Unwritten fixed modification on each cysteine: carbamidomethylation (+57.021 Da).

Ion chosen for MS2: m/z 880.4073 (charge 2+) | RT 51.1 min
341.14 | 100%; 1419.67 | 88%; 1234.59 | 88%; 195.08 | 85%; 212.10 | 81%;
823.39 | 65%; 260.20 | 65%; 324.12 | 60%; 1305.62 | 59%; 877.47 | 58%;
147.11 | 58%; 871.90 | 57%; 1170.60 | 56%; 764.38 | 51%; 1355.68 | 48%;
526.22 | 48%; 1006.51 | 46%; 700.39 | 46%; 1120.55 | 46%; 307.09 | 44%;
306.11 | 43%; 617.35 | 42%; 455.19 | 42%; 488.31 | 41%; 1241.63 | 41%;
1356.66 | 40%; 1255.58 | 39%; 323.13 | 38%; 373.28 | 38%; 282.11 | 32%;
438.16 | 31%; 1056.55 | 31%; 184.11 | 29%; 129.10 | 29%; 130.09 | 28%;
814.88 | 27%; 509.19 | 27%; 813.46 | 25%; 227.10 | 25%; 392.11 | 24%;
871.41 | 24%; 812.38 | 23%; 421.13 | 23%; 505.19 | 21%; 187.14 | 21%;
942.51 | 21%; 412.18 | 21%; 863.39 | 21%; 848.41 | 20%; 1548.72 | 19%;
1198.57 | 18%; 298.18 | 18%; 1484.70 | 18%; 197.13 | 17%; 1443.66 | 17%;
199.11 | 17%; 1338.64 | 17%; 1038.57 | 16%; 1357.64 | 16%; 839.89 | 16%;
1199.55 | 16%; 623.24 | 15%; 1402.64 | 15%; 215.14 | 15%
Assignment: NPENANNELM[+15.9949]EDLLK, 0.50 / NPENANNEIM[+15.9949]EDLLK, 0.50
These differ only by I and L, which have the same mass.
Marked peaks for the leading candidate: y1 147.11, y2 260.20, y3 373.28, y4 488.31, y5 617.35, y6 764.38, y7 877.47, y8 1006.51, y9 1120.55, y10 1234.59, y11 1305.62, y12 1419.67, y13 1548.72, y14²⁺ 823.39, b2 212.10, b3 341.14, b4 455.19, b5 526.22, y1-H2O 129.10, y1-NH3 130.09, y6-CH4SO 700.39, y8-CH4SO 942.51, y9-CH4SO 1056.55, y10-CH4SO 1170.60, y11-CH4SO 1241.63, y12-CH4SO 1355.68, y12-NH3 1402.64, y14-NH3²⁺ 814.88, b2-NH3 195.08, b3-H2O 323.13, b3-NH3 324.12, b4-NH3 438.16, b5-NH3 509.19, b6-NH3 623.24, a2 184.11, prec-CH4SO²⁺ 848.41, prec-H2O²⁺ 871.41, PE-CO internal 199.11, PE internal 227.10, M[+15.9949]ED internal 392.11, PENA internal 412.18, LM[+15.9949]ED internal 505.19

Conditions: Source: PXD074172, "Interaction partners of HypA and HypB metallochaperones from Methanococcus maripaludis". Taxonomy: Methanococcus maripaludis. Digested with trypsin. Data were collected on Orbitrap Fusion Lumos.